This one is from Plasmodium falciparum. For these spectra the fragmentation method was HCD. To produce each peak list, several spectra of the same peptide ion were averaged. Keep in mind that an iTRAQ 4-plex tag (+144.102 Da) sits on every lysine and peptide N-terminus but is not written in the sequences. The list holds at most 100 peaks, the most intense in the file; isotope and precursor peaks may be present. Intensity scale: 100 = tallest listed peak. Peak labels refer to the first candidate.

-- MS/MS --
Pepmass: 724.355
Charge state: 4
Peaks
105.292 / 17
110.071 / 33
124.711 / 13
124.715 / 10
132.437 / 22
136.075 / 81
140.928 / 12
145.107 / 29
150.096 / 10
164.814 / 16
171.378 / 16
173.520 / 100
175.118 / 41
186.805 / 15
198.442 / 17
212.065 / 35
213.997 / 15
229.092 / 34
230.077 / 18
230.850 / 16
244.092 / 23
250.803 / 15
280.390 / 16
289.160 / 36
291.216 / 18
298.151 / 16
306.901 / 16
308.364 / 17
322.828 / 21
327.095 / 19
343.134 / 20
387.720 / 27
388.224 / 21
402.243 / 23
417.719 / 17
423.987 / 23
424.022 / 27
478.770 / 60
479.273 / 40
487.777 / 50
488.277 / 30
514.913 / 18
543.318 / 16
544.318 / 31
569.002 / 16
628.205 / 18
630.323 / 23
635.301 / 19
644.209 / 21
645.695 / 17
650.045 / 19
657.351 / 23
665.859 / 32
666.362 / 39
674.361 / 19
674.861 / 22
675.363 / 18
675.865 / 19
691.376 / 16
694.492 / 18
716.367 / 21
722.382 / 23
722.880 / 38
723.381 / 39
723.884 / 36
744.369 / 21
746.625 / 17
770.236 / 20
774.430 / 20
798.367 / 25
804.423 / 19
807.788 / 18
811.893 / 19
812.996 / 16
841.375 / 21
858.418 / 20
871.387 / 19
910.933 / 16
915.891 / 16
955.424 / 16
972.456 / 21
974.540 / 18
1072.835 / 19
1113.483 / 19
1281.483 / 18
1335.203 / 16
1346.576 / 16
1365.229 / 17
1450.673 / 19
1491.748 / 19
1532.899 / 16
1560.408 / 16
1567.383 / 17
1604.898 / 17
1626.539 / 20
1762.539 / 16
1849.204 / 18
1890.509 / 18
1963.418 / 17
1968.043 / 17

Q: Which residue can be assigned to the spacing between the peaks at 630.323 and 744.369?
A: Taking the difference yields 114.046, in agreement with asparagine (N), residue mass 114.043.

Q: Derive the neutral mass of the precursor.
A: With 1.00728 as the proton mass, (m/z − 1.00728) × 4 = 2893.391 Da.

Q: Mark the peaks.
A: immonium Y (136.075); b6-18^2 (478.770); b6^2 (487.777); y1 (175.118); b6-18^2+i (479.273); b9^2+i (666.362); y2 (289.160); b9^2 (665.859); b7^2 (544.318); b6^2+i (488.277); intact tag (145.107); b4^2 (387.720); y3 (402.243); b9-17^2 (657.351); y5 (630.323); b4^2+i (388.224); y8 (972.456); y6 (744.369); y7 (858.418); int. NNN (343.134); b4 (774.430); b6 (974.540); y8-17 (955.424)

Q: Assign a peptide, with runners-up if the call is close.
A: NKENVTIQDNYSNNNNNNNINR
Estimated probability: 99%

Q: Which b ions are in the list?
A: b4, b6, b7 and b9.